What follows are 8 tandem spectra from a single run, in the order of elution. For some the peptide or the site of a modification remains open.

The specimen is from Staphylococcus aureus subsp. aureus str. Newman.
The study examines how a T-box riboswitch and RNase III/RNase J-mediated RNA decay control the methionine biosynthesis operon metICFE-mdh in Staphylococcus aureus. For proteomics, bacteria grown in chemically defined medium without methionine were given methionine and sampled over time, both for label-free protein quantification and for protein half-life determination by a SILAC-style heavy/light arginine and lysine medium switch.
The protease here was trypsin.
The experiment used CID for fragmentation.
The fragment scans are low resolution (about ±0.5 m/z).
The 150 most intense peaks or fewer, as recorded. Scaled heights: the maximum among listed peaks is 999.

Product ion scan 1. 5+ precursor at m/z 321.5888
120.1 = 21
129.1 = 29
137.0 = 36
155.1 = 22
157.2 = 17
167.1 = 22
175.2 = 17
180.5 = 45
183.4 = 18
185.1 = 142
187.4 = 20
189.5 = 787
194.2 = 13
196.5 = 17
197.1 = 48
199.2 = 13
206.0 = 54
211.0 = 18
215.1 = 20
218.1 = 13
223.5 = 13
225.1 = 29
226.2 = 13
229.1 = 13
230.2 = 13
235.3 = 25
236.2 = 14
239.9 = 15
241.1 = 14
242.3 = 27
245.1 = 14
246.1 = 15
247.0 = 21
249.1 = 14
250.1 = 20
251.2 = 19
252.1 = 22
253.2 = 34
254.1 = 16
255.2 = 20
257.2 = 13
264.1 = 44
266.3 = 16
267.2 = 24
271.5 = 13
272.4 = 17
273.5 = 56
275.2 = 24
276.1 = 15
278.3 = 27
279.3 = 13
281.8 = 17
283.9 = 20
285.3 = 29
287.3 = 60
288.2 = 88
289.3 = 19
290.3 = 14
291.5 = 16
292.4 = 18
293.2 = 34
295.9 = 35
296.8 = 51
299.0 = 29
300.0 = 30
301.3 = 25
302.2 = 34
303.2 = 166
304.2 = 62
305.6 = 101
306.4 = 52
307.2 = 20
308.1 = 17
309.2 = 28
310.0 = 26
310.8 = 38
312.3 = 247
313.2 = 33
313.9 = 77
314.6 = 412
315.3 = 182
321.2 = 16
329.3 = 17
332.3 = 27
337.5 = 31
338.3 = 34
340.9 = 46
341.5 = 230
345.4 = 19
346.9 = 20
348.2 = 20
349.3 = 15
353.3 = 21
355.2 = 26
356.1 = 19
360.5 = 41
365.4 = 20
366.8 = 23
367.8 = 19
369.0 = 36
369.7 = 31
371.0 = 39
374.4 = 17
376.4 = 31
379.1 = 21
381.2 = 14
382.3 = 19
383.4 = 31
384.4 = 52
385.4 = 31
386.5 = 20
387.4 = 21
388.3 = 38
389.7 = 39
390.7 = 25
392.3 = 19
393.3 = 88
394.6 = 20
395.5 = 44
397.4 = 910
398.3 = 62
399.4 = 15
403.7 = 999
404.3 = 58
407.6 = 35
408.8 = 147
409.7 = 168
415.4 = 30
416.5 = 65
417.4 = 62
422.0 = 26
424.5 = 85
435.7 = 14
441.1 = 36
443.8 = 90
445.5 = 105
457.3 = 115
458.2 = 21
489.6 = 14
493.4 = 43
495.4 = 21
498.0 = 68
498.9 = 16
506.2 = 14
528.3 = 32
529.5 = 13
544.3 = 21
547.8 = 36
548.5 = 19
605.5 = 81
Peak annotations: {"185.1": "y1", "189.5": "y3²⁺", "303.2": "y2-H2O", "409.7": "y7²⁺ or b11³⁺"}
Proposed sequence: QLVNHGHILVDGK[Label:13C(6)15N(2)]R[Label:13C(6)15N(4)]
Probability correct: 0.95

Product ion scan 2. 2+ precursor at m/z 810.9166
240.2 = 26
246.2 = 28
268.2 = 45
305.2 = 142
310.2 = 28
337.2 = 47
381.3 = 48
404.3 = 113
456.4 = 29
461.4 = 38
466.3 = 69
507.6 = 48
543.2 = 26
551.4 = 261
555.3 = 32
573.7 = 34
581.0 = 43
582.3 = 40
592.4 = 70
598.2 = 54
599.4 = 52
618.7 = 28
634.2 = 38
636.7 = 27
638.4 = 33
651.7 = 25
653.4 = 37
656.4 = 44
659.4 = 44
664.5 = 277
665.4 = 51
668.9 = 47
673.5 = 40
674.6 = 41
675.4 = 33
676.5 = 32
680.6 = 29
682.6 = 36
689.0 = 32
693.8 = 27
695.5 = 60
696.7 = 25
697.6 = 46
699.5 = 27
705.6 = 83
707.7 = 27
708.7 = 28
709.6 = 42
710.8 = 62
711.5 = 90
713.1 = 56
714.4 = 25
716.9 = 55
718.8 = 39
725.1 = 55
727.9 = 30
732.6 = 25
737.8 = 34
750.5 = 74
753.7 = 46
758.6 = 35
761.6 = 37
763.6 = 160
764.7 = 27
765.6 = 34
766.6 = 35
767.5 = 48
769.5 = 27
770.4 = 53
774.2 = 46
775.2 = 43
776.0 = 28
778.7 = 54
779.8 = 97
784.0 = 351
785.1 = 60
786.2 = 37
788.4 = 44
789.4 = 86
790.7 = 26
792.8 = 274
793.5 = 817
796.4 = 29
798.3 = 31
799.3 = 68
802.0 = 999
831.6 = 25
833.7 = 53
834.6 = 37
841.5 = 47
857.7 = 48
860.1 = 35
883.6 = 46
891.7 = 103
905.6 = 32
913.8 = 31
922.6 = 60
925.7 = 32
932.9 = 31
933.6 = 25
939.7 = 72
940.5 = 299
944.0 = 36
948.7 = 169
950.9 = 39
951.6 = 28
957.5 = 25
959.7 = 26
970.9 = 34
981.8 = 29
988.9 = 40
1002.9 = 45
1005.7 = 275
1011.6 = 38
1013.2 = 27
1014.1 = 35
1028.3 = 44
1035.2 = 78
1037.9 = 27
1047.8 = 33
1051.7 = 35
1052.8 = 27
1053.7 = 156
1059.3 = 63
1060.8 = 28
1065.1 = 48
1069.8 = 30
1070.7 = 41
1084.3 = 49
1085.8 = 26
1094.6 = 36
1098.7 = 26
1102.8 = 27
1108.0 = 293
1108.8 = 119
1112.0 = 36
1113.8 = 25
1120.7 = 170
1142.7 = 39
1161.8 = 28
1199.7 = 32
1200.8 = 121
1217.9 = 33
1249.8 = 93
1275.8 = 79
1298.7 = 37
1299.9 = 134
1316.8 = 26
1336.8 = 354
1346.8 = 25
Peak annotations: {"268.2": "b2-NH3", "305.2": "y3", "404.3": "y4", "551.4": "y5", "656.4": "b6-NH3", "664.5": "y6", "665.4": "y6 M+1", "673.5": "b6", "763.6": "y7", "764.7": "y7 M+1", "802.0": "precursor-H2O²⁺", "891.7": "y8", "940.5": "b9-NH3", "948.7": "y9", "957.5": "b9", "1005.7": "y10", "1053.7": "b10-NH3", "1070.7": "b10", "1120.7": "y11", "1199.7": "b11-H2O", "1200.8": "b11-NH3", "1249.8": "y12", "1298.7": "b12-H2O", "1299.9": "b12-NH3", "1316.8": "b12", "1336.8": "y13"}
Proposed sequence: [Carbamidomethyl]-QVSEDGGQVLFVGTK
Probability correct: 0.65
Alternatives: other 0.35

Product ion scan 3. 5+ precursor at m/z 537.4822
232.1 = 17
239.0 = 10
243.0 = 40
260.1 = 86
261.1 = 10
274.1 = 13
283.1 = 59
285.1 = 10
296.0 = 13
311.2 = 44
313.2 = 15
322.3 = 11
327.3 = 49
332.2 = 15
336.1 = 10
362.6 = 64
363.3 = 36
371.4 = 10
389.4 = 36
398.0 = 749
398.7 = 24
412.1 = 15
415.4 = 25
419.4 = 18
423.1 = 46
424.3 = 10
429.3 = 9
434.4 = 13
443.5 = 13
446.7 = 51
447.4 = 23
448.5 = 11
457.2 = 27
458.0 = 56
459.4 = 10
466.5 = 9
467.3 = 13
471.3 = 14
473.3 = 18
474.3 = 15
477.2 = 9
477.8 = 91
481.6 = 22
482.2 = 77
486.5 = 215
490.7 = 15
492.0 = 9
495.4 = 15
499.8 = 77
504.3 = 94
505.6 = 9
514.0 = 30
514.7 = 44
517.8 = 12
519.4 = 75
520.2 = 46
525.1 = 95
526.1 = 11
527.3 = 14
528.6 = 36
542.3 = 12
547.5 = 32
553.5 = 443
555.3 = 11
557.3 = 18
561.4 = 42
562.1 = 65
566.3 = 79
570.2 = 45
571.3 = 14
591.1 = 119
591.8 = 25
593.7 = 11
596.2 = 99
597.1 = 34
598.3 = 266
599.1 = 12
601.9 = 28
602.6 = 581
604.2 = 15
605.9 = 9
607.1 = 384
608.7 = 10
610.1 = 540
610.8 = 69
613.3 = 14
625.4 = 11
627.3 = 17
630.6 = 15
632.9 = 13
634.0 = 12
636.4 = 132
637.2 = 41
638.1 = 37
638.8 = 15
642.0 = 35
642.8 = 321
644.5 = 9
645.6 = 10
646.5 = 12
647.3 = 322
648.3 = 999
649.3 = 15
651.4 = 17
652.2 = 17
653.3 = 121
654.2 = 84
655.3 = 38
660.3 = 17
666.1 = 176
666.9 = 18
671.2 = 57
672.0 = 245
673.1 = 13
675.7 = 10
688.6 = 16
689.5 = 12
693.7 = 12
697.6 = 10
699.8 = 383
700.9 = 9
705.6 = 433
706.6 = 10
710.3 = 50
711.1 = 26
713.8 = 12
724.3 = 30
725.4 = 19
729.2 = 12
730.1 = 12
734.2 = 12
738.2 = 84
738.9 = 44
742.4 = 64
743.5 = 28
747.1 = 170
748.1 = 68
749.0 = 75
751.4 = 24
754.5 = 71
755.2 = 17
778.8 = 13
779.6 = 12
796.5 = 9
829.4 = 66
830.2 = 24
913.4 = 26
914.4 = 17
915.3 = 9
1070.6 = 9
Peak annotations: {"260.1": "b2", "423.1": "b3", "424.3": "b3 M+1", "547.5": "y4", "553.5": "y13³⁺", "570.2": "b4", "571.3": "b4 M+1", "591.1": "y14³⁺", "596.2": "y9²⁺", "598.3": "b15³⁺", "610.1": "y15³⁺", "636.4": "b16³⁺", "648.3": "y16³⁺", "653.3": "b5-H2O", "671.2": "b5", "672.0": "y17³⁺", "705.6": "y18³⁺", "724.3": "b6-H2O", "738.2": "b13-H2O²⁺ or b13-NH3²⁺", "742.4": "b6", "743.5": "b6 M+1", "747.1": "b13²⁺", "829.4": "y13²⁺", "913.4": "b8", "914.4": "b8 M+1"}
Proposed sequence: VC[Carbamidomethyl]YFTANGITHIDYK[Label:13C(6)15N(2)]DTELLK[Label:13C(6)15N(2)]R[Label:13C(6)15N(4)]
Probability correct: 0.99

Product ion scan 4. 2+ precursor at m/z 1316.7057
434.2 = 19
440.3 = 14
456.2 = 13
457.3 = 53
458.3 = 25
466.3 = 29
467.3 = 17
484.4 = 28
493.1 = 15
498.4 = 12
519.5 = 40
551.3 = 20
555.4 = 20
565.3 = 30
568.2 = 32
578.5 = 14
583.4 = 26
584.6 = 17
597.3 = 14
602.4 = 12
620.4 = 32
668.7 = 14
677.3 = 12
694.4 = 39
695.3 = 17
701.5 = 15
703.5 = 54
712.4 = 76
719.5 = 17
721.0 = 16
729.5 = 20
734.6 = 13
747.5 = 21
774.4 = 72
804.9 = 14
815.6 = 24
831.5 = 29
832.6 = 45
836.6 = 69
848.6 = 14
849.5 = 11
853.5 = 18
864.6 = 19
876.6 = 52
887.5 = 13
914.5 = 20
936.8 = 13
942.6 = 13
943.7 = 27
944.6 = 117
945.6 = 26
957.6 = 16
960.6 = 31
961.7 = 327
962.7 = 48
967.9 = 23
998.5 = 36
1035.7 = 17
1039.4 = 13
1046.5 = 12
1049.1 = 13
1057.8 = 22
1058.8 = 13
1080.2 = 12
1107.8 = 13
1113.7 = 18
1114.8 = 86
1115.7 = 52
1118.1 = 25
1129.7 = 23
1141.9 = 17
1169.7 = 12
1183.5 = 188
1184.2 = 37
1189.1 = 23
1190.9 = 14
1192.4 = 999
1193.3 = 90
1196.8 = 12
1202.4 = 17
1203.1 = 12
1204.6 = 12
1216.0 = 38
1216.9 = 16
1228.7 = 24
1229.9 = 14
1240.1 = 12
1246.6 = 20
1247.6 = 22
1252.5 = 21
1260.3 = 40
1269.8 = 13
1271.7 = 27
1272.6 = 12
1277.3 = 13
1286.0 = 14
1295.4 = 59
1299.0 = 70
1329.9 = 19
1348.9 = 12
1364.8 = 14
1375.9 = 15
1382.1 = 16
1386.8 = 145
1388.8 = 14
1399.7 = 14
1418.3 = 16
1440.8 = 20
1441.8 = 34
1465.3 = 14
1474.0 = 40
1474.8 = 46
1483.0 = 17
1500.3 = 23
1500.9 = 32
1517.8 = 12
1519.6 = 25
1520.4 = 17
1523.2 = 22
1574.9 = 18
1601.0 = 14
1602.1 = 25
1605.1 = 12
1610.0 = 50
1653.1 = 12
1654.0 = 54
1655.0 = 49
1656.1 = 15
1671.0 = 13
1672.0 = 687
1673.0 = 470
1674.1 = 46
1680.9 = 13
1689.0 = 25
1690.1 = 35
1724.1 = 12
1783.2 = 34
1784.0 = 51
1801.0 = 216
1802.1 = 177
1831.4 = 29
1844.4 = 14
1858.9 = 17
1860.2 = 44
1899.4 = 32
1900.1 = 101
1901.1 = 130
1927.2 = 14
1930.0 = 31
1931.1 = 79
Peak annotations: {"457.3": "y4", "519.5": "b5", "620.4": "b6", "703.5": "y6", "774.4": "y7", "815.6": "b8-NH3", "832.6": "b8", "943.7": "b9-H2O", "944.6": "y9 or b9-NH3", "961.7": "b9", "962.7": "b9 M+1", "1114.8": "y11", "1115.7": "y11 M+1", "1183.5": "y24-H2O²⁺", "1192.4": "y24²⁺", "1228.7": "b12-H2O", "1229.9": "b12-H2O M+1", "1246.6": "b12", "1260.3": "y25²⁺", "1386.8": "y14", "1474.0": "y15", "1500.9": "b15-H2O", "1654.0": "y17-H2O", "1672.0": "y17", "1673.0": "y17 M+1", "1689.0": "b17", "1784.0": "y18-NH3", "1801.0": "y18", "1802.1": "y18 M+1", "1900.1": "y19", "1901.1": "y19 M+1", "1930.0": "b20"}
Proposed sequence: IK[Label:13C(6)15N(2)]PGDTIVEPTSGNTGIGLAFVC[Carbamidomethyl]AAK[Label:13C(6)15N(2)]
Probability correct: 0.98

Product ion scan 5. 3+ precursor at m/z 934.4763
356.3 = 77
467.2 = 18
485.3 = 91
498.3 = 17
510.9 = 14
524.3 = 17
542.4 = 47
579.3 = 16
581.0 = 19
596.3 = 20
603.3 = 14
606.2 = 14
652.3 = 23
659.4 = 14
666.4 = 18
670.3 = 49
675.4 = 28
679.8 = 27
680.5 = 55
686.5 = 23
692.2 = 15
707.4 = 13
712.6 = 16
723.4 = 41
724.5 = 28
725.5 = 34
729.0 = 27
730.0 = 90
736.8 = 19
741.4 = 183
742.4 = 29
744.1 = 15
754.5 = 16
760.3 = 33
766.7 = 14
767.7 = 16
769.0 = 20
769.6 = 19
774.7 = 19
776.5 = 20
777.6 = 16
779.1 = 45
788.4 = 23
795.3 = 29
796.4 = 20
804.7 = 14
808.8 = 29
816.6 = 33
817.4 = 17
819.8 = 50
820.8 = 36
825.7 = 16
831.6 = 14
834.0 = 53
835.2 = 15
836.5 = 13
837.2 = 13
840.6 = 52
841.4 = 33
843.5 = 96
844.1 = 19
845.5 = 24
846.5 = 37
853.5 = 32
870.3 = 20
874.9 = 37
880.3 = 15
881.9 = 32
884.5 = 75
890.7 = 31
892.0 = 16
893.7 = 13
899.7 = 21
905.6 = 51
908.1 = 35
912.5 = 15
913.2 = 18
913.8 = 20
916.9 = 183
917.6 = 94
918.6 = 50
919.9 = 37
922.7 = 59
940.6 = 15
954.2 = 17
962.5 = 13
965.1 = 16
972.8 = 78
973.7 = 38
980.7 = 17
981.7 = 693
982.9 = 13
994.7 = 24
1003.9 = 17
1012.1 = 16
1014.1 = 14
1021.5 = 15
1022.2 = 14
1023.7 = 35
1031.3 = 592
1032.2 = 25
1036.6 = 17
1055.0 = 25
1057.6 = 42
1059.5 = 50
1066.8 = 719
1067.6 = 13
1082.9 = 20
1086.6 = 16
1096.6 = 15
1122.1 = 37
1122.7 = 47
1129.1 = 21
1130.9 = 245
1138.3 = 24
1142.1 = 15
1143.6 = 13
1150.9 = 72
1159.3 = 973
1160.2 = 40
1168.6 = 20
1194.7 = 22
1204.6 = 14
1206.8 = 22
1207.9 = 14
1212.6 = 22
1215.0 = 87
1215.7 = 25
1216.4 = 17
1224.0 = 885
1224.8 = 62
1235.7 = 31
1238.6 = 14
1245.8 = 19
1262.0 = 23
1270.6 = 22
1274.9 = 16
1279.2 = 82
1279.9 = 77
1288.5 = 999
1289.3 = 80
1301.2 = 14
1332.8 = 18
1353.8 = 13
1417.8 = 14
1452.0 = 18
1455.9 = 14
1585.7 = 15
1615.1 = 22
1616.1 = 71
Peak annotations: {"356.3": "b3", "485.3": "b4", "542.4": "b5", "652.3": "b6-H2O", "670.3": "b6", "723.4": "b7-H2O", "741.4": "b7", "742.4": "b7 M+1", "779.1": "y15²⁺", "840.6": "b8", "843.5": "y16²⁺", "916.9": "y17²⁺", "981.7": "y18²⁺", "1031.3": "y19²⁺", "1057.6": "y10", "1066.8": "y20²⁺", "1130.9": "y21²⁺", "1159.3": "y22²⁺", "1212.6": "y12-NH3", "1215.0": "y23-H2O²⁺ or y23-NH3²⁺", "1224.0": "y23²⁺", "1279.2": "y24-H2O²⁺", "1288.5": "y24²⁺"}
Proposed sequence: LLEEGQAVEFEVVEGDR[Label:13C(6)15N(4)]GPQAANVVK[Label:13C(6)15N(2)]
Probability correct: 0.90

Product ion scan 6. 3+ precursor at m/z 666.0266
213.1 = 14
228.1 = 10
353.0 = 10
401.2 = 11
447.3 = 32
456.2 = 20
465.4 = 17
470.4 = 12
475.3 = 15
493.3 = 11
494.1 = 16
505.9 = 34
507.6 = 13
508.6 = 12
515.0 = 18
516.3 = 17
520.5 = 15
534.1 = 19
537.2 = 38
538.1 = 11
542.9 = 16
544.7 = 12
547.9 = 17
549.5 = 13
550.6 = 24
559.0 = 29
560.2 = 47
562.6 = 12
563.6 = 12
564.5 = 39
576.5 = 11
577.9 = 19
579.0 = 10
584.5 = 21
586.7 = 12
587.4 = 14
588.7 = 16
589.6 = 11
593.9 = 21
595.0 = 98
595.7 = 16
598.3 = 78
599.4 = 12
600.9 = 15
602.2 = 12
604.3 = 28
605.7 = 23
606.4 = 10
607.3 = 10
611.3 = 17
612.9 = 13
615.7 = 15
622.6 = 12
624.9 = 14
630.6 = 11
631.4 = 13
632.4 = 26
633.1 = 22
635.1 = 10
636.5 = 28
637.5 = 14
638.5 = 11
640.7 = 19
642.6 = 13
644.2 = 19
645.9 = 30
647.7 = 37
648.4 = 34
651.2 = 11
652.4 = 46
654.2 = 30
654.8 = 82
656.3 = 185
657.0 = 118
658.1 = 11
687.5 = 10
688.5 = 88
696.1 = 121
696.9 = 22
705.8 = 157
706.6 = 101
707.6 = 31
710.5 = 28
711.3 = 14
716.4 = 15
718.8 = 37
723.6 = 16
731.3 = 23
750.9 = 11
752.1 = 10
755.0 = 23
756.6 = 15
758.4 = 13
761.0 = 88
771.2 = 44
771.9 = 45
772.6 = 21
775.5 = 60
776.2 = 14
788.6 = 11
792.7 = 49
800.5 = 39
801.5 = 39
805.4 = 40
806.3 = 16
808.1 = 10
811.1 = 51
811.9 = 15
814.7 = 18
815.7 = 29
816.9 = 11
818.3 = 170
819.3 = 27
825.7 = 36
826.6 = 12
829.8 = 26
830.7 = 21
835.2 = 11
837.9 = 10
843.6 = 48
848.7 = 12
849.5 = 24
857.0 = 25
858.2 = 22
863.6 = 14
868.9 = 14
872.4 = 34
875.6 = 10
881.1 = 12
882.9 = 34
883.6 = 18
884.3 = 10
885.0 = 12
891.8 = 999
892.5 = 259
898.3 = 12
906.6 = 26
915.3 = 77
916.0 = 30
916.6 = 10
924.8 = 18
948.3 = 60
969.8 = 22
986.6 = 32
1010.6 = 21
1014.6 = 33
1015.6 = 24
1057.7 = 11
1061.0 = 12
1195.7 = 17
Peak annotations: {"447.3": "y3", "505.9": "b10²⁺", "598.3": "b12²⁺", "654.8": "b13²⁺", "688.5": "y5", "775.5": "b15²⁺", "801.5": "y6", "825.7": "y14²⁺", "857.0": "b16²⁺", "906.6": "b17²⁺", "986.6": "y8", "1010.6": "b10"}
Proposed sequence: AGFAHVQDLAGQIQIYVR[Label:13C(6)15N(4)]
Probability correct: 0.90

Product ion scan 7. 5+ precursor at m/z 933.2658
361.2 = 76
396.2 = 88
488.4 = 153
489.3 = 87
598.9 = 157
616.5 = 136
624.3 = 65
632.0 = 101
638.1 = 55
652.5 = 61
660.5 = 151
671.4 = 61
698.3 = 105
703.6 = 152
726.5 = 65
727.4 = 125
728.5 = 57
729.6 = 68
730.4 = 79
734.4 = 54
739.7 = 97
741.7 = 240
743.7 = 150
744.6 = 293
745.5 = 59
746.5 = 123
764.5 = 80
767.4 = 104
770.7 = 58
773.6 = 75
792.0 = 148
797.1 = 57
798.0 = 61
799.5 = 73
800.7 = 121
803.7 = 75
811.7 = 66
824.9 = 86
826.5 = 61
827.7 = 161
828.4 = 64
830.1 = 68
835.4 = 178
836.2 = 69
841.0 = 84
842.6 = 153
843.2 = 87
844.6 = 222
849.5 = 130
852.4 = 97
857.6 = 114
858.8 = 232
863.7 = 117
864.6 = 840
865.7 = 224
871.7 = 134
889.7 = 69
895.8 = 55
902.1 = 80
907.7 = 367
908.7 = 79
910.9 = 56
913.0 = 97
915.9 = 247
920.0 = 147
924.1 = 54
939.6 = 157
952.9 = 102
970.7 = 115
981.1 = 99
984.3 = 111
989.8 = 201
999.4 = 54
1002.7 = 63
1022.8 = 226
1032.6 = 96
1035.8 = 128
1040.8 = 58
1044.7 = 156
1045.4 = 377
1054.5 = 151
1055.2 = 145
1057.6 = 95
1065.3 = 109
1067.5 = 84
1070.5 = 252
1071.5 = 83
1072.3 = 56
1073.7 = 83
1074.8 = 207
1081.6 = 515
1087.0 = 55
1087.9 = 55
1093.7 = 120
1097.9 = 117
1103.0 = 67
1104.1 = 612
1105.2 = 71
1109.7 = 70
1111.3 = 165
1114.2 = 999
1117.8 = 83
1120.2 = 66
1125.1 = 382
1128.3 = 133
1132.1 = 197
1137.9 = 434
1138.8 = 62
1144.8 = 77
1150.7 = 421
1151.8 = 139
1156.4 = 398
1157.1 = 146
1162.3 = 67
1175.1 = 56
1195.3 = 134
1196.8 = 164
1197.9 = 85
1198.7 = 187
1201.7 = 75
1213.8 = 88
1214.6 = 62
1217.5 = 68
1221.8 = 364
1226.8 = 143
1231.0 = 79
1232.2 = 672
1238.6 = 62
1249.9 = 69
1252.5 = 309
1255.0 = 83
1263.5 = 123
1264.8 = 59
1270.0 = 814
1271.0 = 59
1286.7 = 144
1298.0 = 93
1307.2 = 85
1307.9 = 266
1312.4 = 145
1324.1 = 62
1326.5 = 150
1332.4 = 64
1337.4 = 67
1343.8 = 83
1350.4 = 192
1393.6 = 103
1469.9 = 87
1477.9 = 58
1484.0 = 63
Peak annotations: {"488.4": "y4", "616.5": "y5", "739.7": "b12²⁺", "826.5": "b7-H2O", "844.6": "b7", "857.6": "y7", "915.9": "b15²⁺", "970.7": "y8", "1137.9": "y20²⁺", "1156.4": "b30³⁺", "1195.3": "b20²⁺", "1196.8": "y10", "1197.9": "y10 M+1", "1201.7": "b10", "1221.8": "y22²⁺", "1252.5": "b21²⁺", "1477.9": "b12"}
Proposed sequence: AK[Label:13C(6)15N(2)]ELK[Label:13C(6)15N(2)]EEHGYFEPQQFENPANPEVHELTTGPELLQQFEGK[Label:13C(6)15N(2)]
Probability correct: 0.90

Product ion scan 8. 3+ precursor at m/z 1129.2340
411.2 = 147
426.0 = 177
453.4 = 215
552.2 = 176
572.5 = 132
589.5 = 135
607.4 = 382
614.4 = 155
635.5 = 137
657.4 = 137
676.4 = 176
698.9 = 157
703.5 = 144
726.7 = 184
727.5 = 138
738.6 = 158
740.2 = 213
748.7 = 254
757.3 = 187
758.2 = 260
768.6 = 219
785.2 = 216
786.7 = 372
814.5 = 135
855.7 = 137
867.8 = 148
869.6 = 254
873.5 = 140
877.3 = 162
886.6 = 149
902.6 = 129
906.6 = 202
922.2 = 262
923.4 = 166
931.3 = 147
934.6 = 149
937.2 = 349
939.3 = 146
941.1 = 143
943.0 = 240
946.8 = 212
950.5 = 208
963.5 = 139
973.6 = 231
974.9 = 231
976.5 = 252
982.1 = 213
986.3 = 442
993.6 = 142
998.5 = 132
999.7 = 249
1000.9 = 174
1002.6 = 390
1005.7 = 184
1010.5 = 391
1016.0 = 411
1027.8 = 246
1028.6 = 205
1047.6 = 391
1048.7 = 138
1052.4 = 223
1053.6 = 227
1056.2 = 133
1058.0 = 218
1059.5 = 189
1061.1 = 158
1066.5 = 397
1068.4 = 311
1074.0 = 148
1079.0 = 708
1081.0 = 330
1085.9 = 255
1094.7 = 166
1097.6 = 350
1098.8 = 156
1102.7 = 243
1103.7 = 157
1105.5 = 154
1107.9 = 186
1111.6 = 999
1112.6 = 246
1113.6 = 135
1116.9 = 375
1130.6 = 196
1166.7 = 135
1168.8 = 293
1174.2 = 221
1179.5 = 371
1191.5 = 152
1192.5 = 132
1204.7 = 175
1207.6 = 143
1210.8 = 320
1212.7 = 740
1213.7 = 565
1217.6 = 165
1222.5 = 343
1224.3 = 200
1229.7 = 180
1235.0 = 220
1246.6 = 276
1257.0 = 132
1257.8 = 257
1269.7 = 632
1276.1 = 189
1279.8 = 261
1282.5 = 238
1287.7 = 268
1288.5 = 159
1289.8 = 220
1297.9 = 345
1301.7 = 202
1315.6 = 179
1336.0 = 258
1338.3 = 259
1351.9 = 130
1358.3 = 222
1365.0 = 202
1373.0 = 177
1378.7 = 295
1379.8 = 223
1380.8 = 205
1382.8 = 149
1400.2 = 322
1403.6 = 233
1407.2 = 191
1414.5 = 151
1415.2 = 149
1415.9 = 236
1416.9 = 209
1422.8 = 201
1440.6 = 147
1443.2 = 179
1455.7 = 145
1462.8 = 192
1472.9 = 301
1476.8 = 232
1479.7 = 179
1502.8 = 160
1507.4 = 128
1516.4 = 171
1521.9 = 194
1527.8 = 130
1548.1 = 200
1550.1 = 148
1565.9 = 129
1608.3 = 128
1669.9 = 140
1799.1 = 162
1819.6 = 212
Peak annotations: no ion series assigned
Proposed sequence: unidentified